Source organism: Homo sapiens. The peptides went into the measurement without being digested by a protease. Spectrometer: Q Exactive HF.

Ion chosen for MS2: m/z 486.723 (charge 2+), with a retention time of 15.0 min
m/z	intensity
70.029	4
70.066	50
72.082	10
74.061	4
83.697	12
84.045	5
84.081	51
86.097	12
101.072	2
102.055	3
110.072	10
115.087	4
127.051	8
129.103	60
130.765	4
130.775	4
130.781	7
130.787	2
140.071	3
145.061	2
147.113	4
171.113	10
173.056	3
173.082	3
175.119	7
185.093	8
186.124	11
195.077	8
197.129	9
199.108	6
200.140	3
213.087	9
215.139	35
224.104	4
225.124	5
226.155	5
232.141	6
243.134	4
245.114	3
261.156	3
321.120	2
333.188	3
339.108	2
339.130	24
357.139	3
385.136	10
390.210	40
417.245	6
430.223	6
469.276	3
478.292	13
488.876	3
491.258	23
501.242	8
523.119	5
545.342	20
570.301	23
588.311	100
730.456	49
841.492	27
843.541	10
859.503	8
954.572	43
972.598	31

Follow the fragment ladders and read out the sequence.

The precursor sits at m/z 486.723 with charge 2+, so the neutral mass is 971.431 Da.

Reading from the C-terminal end, the y series starts at water plus a proton (19.018):
y1 175.119: +156.101 = R
y2 232.141: +57.022 = G
y3 333.188: +101.047 = T
y4 390.210: +57.022 = G
y5 491.258: +101.048 = T
y6 588.311: +97.053 = P
Subtracting the last y ion from MH+: 384.13 = a gap, not read here

The b series is read from the N-terminus and starts from a proton (1.007):
b2 213.087: +212.080 = perhaps D + P (order unknown)
b4 385.136: +172.049 = perhaps D + G (order unknown)

From these steps alone: {212.080}{172.049}PTGTGR.

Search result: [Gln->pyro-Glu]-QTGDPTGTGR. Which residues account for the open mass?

- [Gln->pyro-Glu]-QT: calculated 212.080, observed 212.080
- GD: calculated 172.048, observed 172.049
Calculated mass 971.431 Da; observed 971.431 Da.

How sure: 99%
Ion assignments: 70.07 [imm(P)] | 74.06 [imm(T)] | 84.05 [a1] | 101.07 [imm(Q)] | 175.12 [y1] | 185.09 [a2] | 195.08 [b2-H2O] | 213.09 [b2] | 232.14 [y2] | 333.19 [y3] | 357.14 [a4] | 385.14 [b4] | 390.21 [y4] | 491.26 [y5] | 570.30 [y6-H2O] | 588.31 [y6]